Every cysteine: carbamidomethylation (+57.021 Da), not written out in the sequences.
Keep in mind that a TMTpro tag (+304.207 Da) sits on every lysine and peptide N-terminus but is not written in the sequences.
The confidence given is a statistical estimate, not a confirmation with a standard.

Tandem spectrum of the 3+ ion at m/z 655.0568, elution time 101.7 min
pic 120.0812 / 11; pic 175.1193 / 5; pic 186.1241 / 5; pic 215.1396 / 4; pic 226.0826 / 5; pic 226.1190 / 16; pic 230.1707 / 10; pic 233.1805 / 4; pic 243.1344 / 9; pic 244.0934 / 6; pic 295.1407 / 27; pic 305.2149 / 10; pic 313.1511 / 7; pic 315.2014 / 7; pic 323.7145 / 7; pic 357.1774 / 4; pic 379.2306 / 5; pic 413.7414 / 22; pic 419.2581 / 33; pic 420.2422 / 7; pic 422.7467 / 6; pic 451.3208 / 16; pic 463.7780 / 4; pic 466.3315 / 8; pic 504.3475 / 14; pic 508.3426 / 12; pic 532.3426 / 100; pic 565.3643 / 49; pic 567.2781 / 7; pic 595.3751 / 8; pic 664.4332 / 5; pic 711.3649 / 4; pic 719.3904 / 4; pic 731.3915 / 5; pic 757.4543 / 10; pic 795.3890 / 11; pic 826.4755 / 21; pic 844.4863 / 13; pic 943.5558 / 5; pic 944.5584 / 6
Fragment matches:
ion	m/z
y1 +K	451.3208
y2 +G	508.3426
y3 +G	565.3643
y4 +V	664.4332
b1 +N	419.2581
b2 +L	532.3426
b4 +PQ	757.4543
b5 +S	844.4863
b6 +V	943.5558
b5-H2O	826.4755
a2	504.3475
IE-CO internal	215.1396
EN-H2O internal	226.0826
PQ internal	226.1190
IE internal	243.1344
EN internal	244.0934
PQS-H2O internal	295.1407
PQS internal	313.1511
IEN internal	357.1774
cleaved tag	305.2149
Call: NLPQSVIENVGGK [0.99]
Formula: C74[13C]14H149N19[15N]4O26
Calculated mass: 1962.1395 Da
Precursor mass error: +4.6 ppm
Share of listed intensity explained: 72%
Backbone bonds with an ion: 9 of 12
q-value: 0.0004

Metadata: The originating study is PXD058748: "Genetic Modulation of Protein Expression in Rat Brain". This one is from Rattus norvegicus. Sample details: material: whole brain. Enzyme: trypsin. Setup: Orbitrap Fusion, HCD.